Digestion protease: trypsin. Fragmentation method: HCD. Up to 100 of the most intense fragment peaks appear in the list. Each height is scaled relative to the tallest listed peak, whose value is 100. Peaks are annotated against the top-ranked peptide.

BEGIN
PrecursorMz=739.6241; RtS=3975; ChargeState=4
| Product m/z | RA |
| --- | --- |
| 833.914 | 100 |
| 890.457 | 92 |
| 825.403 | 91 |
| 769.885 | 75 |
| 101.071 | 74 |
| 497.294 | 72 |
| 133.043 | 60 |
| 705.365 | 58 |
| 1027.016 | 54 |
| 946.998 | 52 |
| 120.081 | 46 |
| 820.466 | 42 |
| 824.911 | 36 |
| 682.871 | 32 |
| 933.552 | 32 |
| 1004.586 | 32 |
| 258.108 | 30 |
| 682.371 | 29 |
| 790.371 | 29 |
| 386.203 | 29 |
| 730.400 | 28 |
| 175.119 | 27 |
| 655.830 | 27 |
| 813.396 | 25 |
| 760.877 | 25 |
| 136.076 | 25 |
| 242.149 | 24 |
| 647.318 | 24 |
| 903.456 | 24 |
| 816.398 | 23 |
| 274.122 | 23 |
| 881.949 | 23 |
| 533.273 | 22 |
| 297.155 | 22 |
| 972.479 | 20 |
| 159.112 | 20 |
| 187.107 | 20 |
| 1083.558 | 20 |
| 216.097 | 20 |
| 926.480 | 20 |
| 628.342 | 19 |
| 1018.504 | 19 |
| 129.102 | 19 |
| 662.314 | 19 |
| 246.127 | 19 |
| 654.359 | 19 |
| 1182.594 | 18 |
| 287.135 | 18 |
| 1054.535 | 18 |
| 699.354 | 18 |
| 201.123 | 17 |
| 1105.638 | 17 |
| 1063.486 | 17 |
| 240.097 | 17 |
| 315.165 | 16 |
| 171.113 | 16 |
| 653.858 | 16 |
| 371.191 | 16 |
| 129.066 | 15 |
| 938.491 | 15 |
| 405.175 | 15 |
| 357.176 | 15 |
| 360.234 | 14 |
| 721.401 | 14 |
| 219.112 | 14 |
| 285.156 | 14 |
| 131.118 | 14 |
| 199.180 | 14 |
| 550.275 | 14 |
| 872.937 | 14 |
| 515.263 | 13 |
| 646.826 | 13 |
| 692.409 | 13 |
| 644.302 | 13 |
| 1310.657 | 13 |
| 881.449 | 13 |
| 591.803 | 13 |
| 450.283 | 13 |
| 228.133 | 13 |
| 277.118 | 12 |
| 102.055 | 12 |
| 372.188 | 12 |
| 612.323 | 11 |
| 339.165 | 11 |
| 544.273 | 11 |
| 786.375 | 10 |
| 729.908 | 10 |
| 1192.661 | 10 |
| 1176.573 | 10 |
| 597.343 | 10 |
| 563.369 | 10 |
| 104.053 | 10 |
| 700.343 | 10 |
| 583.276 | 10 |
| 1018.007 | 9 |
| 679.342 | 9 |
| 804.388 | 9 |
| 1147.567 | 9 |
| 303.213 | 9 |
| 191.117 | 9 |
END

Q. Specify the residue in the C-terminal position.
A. K, lysine.

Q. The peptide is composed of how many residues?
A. Residue count: 25.

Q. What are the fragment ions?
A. 360.23 is y3 +RGK, 497.29 is y4 +H, 612.32 is y5 +D, 699.35 is y6 +S, 813.40 is y7 +N, 926.48 is y8 +L, 1054.54 is y9 +Q, 1182.59 is y10 +Q, 591.80 is y10 2+, 1310.66 is y11 +Q, 655.83 is y11 2+, 705.37 is y12 2+ +V, 769.89 is y13 2+ +E, 833.91 is y14 2+ +Q, 890.46 is y15 2+ +L, 947.00 is y16 2+ +L, 1027.02 is y17 2+ +C[Carbamidomethyl], 1083.56 is y18 2+ +L, 187.11 is b2 +VS, 315.17 is b3 +Q, 386.20 is b4 +A, 533.27 is b5 +F, 662.31 is b6 +E, 790.37 is b7 +Q, 903.46 is b8 +L, 1063.49 is b9 +C[Carbamidomethyl], 1176.57 is b10 +L, 129.10 is y1-H2O, 646.83 is y11-H2O 2+, 647.32 is y11-NH3 2+, 760.88 is y13-H2O 2+, 824.91 is y14-H2O 2+, 825.40 is y14-NH3 2+, 881.45 is y15-H2O 2+, 881.95 is y15-NH3 2+, 938.49 is y16-NH3 2+, 1018.01 is y17-H2O 2+, 1018.50 is y17-NH3 2+, 297.16 is b3-H2O, 515.26 is b5-H2O, 644.30 is b6-H2O, 159.11 is a2, 191.12 is internal-AF-CO, 216.10 is internal-SQ, 219.11 is internal-AF, 228.13 is internal-VQ, 240.10 is internal-EQ-H2O, 242.15 is internal-QL, 246.13 is internal-LC[Carbamidomethyl]-CO, 258.11 is internal-EQ, 274.12 is internal-LC[Carbamidomethyl], 277.12 is internal-FE, 287.14 is internal-SQA, 339.17 is internal-QEV-H2O, 357.18 is internal-QEV, 371.19 is internal-EQL, 405.18 is internal-FEQ, 101.07 is imm. Q, 102.06 is imm. E, 120.08 is imm. F, 133.04 is imm. C(cam)

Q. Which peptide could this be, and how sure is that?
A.
#1 VSQAFEQLC[Carbamidomethyl]LLQEVQQQLNSDHRGK 0.99

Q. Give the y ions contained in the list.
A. y3, y4, y5, y6, y7, y8, y9, y10, y11, y12, y13, y14, y15, y16, y17 and y18.

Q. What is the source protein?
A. Tektin-2 (TEKT2, Q9UIF3), residues 155 to 179.